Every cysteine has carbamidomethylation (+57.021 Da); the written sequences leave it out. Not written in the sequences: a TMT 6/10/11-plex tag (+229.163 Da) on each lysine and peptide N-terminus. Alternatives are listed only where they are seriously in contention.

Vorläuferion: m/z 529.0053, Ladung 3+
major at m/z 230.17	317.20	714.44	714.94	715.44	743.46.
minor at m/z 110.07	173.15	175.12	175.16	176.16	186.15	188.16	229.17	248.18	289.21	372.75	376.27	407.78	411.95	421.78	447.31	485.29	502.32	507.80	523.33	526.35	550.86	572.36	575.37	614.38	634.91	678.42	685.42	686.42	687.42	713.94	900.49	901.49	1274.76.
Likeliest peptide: SPAKPAQAK
How sure: 0.99
PTMs: only the fixed ones; Formula: C63[13C]12H128N15[15N]3O18; Monoisotopic mass: 1583.9968 Da; Precursor error: -1.7 ppm; Share of listed intensity explained: 49%; Backbone bonds with an ion: 6 of 8; From protein: Treacle protein (Tcof1, O08784); Measured neutral mass: 1583.994 Da
Fragment ions:
| m/z | ion |
|---|---|
| 376.27 | y1 |
| 447.31 | y2 |
| 575.37 | y3 |
| 743.46 | y5 |
| 550.86 | y6 2+ |
| 634.91 | y8 2+ |
| 317.20 | b1 |
| 485.29 | b3 |
| 421.78 | b4 2+ |
| 289.21 | a1 |
| 523.33 | prec-NH3 3+ |
| 526.35 | int PAK |
| 230.17 | cleaved tag |

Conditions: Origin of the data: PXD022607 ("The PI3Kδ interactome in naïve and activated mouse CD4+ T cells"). Sampled organism(s): Mus musculus. Sample conditions: material: CD4+ T cell blasts; extract: streptavidin affinity purification; mixed: p110δ-AviTag vs control pull-down, unstimulated vs TCR-stimulated. The sample was digested using trypsin. Note that the data were acquired on Q Exactive Plus with HCD fragmentation.